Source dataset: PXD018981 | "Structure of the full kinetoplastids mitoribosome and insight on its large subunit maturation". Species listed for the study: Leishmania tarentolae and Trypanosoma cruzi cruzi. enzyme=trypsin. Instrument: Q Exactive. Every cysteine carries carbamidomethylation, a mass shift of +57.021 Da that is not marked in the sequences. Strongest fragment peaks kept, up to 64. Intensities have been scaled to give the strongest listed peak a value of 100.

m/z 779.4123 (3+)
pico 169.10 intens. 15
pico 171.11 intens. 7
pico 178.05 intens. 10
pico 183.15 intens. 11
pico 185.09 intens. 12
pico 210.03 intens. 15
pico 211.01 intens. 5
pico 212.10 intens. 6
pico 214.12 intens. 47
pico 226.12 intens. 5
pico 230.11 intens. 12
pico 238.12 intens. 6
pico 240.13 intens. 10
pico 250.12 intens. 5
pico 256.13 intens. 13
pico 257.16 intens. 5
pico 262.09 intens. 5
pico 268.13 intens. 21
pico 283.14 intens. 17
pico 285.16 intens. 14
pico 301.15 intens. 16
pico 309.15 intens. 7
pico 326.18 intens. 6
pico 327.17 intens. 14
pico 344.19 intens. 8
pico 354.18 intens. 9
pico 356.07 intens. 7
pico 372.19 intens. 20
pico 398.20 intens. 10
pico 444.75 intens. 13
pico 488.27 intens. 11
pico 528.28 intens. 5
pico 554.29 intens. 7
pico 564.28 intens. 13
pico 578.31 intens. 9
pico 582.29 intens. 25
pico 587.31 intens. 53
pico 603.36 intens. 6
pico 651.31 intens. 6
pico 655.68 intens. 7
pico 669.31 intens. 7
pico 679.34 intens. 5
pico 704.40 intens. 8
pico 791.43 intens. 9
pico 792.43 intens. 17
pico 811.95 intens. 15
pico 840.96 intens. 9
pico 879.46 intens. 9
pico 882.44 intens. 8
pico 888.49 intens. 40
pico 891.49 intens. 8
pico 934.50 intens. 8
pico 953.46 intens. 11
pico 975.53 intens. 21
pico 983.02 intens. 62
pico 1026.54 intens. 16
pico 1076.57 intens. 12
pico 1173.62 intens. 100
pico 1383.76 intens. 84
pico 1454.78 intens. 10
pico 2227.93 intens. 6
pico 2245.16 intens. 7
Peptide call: AAAASPSTGPAAPIPTSPSTSGGRVK - 99%
Modifications: none | Molecular formula: C99H166N30O35 | Theoretical neutral mass: 2335.2132 Da | Error: +0.8 ppm | Share of listed intensity explained: 74% | Bond coverage: 14 of 25 | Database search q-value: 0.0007 | Measured neutral mass: 2335.215 Da | Peptide ends: one end was not made by the enzyme | Order not shown by the fragments: S7-G9, P10-A11, P13-I14, S21-K26
Assignments: 169.10 (internal PA), 185.09 (internal SP), 212.10 (internal AAS-H2O), 214.12 (b3), 226.12 (internal GPA), 230.11 (internal AAS), 238.12 (internal ASP-H2O), 240.13 (internal PAA), 256.13 (internal ASP), 257.16 (a4), 285.16 (b4), 301.15 (internal AAAS), 327.17 (internal AASP), 344.19 (y7-NH3^2+), 354.18 (b5-H2O), 372.19 (b5), 444.75 (y9^2+), 488.27 (y10^2+), 578.31 (y12-H2O^2+), 587.31 (y12^2+), 603.36 (y6), 704.40 (y7), 791.43 (y8), 811.95 (y17^2+), 882.44 (b11), 888.49 (y9), 934.50 (y20^2+), 953.46 (b12), 975.53 (y10), 983.02 (y21^2+), 1026.54 (y22^2+), 1076.57 (y11), 1173.62 (y12), 1383.76 (y14), 1454.78 (y15)